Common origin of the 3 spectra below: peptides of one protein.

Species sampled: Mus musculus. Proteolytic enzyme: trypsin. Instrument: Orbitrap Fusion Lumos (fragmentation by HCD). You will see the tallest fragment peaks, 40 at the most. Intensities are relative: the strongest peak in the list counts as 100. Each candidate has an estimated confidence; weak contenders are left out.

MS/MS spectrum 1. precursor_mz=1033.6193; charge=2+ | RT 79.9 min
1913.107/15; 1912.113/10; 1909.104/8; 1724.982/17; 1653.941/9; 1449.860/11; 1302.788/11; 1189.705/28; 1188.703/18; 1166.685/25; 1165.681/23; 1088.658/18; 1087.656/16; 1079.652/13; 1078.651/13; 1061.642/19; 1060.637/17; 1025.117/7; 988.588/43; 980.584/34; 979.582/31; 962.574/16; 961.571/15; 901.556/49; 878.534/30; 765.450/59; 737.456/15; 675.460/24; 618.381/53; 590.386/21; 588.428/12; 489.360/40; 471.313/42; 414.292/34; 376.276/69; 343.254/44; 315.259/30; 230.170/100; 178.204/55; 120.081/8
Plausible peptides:
- (tmt)-IAGFFLTVSPESVLK(tmt)	high, 99%
Peak assignments: F immonium 120.08, cleaved tag 230.17, a1 315.26, b1 343.25, y1 376.28, b2 414.29, b3 471.31, y2 489.36, y3 588.43, a4 590.39, b4 618.38, y4 675.46, a5 737.46, b5 765.45, b6 878.53, y6 901.56, b7-H2O 961.57, b7-H2O+i 962.57, b7 979.58, b7+i 980.58, y7 988.59, b8-H2O 1060.64, b8-H2O+i 1061.64, b8 1078.65, b8+i 1079.65, y8 1087.66, y8+i 1088.66, b9 1165.68, b9+i 1166.69, y9 1188.70

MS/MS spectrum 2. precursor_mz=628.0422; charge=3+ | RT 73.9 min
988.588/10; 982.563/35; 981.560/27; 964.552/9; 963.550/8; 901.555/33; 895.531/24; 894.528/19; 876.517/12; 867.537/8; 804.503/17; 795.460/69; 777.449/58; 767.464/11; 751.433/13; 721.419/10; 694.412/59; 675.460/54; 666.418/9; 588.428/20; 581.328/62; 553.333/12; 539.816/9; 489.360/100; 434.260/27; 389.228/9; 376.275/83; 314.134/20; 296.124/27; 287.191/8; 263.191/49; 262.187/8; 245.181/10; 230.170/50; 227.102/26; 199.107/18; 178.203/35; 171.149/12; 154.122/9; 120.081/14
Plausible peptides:
- (tmt)-GFFLTVSPESVLK(tmt)	high, 99%
Peak assignments: F immonium 120.08, internal PE-CO 199.11, internal PE 227.10, cleaved tag 230.17, y2^2 245.18, b1 287.19, internal SPE-H2O 296.12, internal SPE 314.13, y1 376.28, b2 434.26, y2 489.36, a3 553.33, b3 581.33, y3 588.43, a4 666.42, y4 675.46, b4 694.41, a5 767.46, b5-H2O 777.45, b5 795.46, y5 804.50, b6-H2O 876.52, b6 894.53, y6 901.56, b7-H2O 963.55, b7-H2O+i 964.55, b7 981.56, y7 988.59

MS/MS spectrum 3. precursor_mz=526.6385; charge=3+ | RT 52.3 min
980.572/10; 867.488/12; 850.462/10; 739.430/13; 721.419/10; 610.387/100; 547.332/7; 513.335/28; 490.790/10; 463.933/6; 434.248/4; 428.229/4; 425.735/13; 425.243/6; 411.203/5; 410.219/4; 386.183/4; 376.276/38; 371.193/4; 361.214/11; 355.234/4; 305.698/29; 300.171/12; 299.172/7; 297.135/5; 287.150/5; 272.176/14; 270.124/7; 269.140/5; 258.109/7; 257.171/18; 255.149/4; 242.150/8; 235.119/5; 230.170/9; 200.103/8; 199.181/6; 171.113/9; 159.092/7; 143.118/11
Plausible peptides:
- VAQWLIQEPHK(tmt)	high, 99%
Peak assignments: a2 143.12, W immonium 159.09, b2 171.11, internal AQ 200.10, cleaved tag 230.17, internal PH 235.12, internal IQ 242.15, y2^2 257.17, internal QE 258.11, internal WL-CO 272.18, b3 299.17, internal WL 300.17, y3^2 305.70, internal LIQ 355.23, y4-H2O^2 361.21, internal IQE 371.19, y1 376.28, internal AQW 386.18, y5-H2O^2 425.24, y5-NH3^2 425.74, internal QWL 428.23, y5^2 434.25, y6^2 490.79, y2 513.34, y7^2 547.33, y3 610.39, y4-H2O 721.42, y4 739.43, y5-NH3 850.46, y5 867.49, y6 980.57

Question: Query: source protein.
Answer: Adenosine kinase (Adk, P55264).

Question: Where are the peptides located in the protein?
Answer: VAQWLIQEPHK (88-98), IAGFFLTVSPESVLK (183-197), GFFLTVSPESVLK (185-197).

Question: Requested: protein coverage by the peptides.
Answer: 26 out of 361 residues (7%).